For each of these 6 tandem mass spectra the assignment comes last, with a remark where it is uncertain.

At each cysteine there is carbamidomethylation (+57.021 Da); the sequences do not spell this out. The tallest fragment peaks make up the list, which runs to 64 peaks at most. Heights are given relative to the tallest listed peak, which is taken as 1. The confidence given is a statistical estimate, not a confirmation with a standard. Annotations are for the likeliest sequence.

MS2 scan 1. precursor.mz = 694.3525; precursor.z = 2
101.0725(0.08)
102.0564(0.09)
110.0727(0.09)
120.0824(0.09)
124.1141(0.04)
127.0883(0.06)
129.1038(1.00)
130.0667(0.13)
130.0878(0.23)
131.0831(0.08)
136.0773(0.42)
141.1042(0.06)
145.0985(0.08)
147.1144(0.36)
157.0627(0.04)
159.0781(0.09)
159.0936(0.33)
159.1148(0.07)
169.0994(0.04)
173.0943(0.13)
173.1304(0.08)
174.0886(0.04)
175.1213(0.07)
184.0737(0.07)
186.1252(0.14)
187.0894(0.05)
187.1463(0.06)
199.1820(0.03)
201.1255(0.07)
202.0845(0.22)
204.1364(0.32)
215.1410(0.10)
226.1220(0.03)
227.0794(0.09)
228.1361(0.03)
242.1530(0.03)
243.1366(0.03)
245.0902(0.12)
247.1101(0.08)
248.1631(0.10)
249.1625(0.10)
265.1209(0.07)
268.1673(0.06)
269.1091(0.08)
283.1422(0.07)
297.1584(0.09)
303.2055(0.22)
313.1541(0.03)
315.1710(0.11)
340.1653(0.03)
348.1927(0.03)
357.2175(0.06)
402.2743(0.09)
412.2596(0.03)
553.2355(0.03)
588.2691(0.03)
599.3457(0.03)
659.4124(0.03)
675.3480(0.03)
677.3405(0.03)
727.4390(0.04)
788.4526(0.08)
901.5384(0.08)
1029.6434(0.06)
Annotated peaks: -
Ranked matches: unassigned

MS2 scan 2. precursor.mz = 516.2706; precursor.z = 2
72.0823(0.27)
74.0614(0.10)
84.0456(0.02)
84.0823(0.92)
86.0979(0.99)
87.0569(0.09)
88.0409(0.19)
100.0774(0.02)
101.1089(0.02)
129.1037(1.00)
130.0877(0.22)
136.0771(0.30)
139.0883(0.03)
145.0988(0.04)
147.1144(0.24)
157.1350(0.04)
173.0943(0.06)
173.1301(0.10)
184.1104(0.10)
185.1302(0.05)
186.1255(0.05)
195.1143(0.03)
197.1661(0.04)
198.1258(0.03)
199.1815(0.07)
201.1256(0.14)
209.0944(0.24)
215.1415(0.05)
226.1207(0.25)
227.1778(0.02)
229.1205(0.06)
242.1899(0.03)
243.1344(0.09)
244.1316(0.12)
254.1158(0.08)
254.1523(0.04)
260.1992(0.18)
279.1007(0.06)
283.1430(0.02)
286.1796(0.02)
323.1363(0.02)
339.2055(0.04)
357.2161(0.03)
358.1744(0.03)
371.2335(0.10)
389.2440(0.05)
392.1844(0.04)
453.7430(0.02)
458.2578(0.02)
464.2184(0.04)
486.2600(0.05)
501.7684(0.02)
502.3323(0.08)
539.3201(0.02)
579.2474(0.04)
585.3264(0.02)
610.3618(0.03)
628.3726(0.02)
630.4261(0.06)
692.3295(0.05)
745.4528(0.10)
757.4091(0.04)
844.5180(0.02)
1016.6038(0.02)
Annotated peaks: y1 +K 147.11, y4 +IKN 502.33, y5 +K 630.43, y6 +N[+0.9840] 745.45, y1-18 129.10, y1-17 130.09, y3-18 371.23, int(N[+0.9840]KI) 357.22, int(EN[+0.9840]KI) 486.26, immonium E-18 84.05, immonium K-17 84.08, immonium L/I 86.10, immonium N 87.06, immonium K 101.11
Ranked matches:
* [+42.0106]-N[+0.9840]EN[+0.9840]KIKNK (0.85)
* [+42.0106]-NEN[+0.9840]KIKNK selected as M+1 (0.10)
Calculated monoisotopic mass: 1030.5295 Da
Mass error: -2.8 ppm
Intensity explained: 53%
Cleavages seen: 4 of 7

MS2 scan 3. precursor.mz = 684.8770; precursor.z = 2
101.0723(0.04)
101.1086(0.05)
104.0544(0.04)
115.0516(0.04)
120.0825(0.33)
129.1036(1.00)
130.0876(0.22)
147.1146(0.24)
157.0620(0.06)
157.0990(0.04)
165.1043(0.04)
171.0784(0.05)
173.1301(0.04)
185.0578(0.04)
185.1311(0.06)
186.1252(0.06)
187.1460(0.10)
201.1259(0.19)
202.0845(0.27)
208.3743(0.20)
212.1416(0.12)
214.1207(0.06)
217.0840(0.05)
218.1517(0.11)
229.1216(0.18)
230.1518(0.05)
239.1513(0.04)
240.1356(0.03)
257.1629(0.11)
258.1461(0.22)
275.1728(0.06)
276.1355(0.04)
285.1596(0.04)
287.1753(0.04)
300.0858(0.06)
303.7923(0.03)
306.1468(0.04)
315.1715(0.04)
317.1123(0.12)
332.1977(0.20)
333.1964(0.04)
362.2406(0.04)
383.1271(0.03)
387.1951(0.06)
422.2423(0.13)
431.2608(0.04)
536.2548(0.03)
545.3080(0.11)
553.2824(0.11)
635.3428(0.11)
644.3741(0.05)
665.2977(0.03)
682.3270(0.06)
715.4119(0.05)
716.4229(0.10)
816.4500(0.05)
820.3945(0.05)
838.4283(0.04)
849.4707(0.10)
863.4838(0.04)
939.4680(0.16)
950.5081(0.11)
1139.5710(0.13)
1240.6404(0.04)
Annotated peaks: -
Ranked matches: unidentified

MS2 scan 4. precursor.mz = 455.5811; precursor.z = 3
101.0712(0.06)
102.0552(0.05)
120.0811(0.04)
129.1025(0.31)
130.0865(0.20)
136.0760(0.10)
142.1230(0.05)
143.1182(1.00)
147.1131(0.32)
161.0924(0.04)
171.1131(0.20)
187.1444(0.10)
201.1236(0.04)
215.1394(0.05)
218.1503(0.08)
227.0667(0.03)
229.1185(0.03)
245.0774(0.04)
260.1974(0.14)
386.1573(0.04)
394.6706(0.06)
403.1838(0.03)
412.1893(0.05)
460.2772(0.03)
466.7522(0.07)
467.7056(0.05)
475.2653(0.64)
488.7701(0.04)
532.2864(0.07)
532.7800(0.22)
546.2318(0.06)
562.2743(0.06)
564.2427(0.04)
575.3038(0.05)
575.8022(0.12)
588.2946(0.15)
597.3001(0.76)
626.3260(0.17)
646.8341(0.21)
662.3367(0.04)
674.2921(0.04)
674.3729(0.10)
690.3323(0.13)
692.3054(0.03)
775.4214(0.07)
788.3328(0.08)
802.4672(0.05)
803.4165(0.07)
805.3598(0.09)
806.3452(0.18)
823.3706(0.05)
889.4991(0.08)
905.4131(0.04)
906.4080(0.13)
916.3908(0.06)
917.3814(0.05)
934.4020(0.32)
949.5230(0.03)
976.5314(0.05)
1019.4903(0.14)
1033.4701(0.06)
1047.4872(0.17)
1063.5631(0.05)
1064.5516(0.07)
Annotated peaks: -
Ranked matches: none found

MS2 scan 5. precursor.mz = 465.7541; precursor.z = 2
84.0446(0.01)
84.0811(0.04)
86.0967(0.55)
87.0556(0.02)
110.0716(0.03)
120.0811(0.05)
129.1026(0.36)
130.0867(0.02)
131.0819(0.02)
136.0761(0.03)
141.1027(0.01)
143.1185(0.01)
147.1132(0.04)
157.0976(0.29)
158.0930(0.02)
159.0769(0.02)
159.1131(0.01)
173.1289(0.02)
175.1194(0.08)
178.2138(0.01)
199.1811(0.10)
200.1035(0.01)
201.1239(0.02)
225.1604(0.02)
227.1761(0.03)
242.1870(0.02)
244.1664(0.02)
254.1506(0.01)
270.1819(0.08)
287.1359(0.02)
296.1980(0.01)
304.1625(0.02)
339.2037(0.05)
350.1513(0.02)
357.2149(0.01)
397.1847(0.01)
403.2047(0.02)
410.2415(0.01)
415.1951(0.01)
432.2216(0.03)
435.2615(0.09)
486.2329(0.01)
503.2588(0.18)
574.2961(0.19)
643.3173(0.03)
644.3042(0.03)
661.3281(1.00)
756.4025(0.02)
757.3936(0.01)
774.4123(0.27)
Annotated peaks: y1 +R 175.12, y4 +NDV 503.26, y6 +GT 661.33, y7 +I 774.41, y1-17 158.09, y4-17 486.23, y6-18 643.32, y6-17 644.30, y7-18 756.40, y7-17 757.39, int(GT-28) 131.08, int(GT) 159.08, immonium L/I 86.10, immonium N 87.06
Ranked matches:
* [+42.0106]-LIGTNDVR selected as M+1 (0.90)
Calculated monoisotopic mass: 928.4978 Da
Intensity explained: 56%
Cleavages seen: 4 of 7

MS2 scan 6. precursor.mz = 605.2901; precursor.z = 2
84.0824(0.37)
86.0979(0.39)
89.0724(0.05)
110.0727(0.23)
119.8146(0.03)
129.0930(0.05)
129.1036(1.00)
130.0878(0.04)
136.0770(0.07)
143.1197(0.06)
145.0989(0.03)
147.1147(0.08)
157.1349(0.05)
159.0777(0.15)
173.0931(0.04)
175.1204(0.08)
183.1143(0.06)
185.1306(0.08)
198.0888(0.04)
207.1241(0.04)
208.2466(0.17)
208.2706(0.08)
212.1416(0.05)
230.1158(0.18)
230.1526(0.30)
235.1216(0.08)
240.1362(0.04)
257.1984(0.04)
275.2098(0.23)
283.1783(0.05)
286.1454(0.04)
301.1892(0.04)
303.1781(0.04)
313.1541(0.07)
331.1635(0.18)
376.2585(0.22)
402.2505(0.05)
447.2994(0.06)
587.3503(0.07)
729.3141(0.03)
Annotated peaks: -
Ranked matches: unassigned

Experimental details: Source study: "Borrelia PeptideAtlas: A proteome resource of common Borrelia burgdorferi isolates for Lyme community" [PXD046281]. organism=Borreliella burgdorferi.